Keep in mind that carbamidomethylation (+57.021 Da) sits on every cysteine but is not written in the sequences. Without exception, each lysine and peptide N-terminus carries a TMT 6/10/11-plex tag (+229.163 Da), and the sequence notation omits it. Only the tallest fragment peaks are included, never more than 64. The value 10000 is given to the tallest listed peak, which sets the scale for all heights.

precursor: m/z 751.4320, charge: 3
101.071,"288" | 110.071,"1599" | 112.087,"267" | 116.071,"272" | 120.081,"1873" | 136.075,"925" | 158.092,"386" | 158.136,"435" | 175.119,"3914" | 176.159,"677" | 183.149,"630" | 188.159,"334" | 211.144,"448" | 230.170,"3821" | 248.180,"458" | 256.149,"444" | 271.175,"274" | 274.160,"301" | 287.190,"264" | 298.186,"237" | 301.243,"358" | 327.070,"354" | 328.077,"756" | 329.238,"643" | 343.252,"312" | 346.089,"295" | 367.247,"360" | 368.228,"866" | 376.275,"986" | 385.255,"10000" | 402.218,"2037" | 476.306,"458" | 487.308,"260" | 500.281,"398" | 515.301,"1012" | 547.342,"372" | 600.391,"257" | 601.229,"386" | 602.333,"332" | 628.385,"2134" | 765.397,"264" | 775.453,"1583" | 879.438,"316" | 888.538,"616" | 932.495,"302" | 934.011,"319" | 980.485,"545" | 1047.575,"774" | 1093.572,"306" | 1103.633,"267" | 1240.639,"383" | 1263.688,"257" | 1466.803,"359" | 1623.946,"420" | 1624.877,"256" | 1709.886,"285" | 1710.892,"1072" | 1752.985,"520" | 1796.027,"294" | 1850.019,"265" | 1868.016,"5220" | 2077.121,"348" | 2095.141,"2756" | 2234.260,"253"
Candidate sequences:
#1 GDLLFLTNYKEDPIR	99%
Modifications: only the fixed ones
Precursor mass error: +5.5 ppm
Intensity explained: 69%
Bonds covered: 12 of 14
Peak labels: immonium R-NH3 (112.087) | immonium F (120.081) | immonium Y (136.075) | y1-NH3 (158.092) | y1 (175.119) | int(PI-CO) (183.149) | int(PI) (211.144) | tag ion (230.170) | y2-NH3 (271.175) | b1 (287.190) | y3-H2O (367.247) | y3-NH3 (368.228) | y3 (385.255) | b2 (402.218) | a3 (487.308) | y4 (500.281) | b3 (515.301) | a4 (600.391) | int(KED) (602.333) | b4 (628.385) | int(YKED) (765.397) | b5 (775.453) | b6 (888.538) | b8 (1103.633) | y8 (1263.688) | b10 (1623.946) | y11 (1624.877) | b11 (1752.985) | b12-H2O (1850.019) | b12 (1868.016)

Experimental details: Sample from Nematostella vectensis. The study defines the extracellular matrix proteome (matrisome) of the sea anemone Nematostella vectensis and how it changes across life stages. Decellularized mesoglea from planula larvae (3 dpf), primary polyps (10 dpf) and adults was analysed in biological triplicates by TMT9plex quantitative proteomics with high pH fractionation. Experimental condition: material: decellularized mesoglea (extracellular matrix). Proteolytic enzyme: trypsin. What were the spectra measured on? Q Exactive.